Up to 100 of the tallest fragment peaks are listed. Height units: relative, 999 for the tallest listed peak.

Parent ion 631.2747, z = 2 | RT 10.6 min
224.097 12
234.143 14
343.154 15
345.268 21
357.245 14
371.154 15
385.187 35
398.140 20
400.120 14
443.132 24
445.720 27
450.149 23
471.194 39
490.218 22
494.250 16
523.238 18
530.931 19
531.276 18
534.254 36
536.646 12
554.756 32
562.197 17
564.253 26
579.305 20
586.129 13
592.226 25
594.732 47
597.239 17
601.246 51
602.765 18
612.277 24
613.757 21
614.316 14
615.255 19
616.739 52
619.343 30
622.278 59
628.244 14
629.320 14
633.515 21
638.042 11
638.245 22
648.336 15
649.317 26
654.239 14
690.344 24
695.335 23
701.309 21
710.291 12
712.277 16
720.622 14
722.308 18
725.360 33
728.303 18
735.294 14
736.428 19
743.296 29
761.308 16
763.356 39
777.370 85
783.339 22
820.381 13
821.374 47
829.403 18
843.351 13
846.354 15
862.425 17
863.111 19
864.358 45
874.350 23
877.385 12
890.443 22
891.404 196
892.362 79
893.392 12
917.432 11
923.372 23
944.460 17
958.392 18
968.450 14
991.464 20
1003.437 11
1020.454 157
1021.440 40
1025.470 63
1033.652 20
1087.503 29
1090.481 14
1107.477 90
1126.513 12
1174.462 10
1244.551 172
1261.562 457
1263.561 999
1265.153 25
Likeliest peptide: GPSEDEINDASK (prob. 0.99)
Modifications: none; Share of listed intensity explained: 15%; Bond coverage: 6 of 11; Protein match: Uncharacterized protein (PDIGIT_LOCUS10047, A0A9W4UL93); Residues: 317-328; Precursor neutral mass: 1260.535 Da; Order taken from the database: D5-I7, N8-A10, S11-K12
Annotation: 234.143 y2; 534.254 y5; 891.404 y8; 1020.454 y9; 1107.477 y10; 602.765 y11++; 371.154 b4; 728.303 b7; 629.320 y6-H2O; 1003.437 y9-NH3; 710.291 b7-H2O; 622.278 precursor-H2O++

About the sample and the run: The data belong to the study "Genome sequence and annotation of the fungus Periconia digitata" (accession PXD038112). The sample originates from Periconia digitata. Recorded for this sample: strain: Y3 (CNCM I-4278); material: mycelium. Peptides were produced with trypsin as the protease. The measurements were made on timsTOF Pro.